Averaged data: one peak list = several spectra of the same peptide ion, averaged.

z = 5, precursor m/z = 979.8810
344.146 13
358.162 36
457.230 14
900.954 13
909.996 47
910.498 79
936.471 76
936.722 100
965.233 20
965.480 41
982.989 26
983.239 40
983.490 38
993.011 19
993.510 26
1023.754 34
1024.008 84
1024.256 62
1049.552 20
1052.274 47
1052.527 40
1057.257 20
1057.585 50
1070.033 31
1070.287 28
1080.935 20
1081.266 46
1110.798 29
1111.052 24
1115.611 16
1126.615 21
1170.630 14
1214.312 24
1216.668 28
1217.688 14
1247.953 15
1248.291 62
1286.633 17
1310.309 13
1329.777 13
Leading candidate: LDEVYALYADPDADFDKLAAEQGRLEEIIQAHDGHNLN(+0.98)VQLER
Probability: 30%
Runners-up: LDEVYALYADPDADFDKLAAEQGRLEEIIQAHDGHN(+0.98)LNVQLER 30%; none of these 40%
The fragments leave the site open.
Matched peaks under the best match: 1248.291 y33(3+) | 1286.633 y34(3+) | 1310.309 y35(3+) | 358.162 b3 | 457.230 b4

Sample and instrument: Sample source (organism): Escherichia coli. Fragmentation by HCD.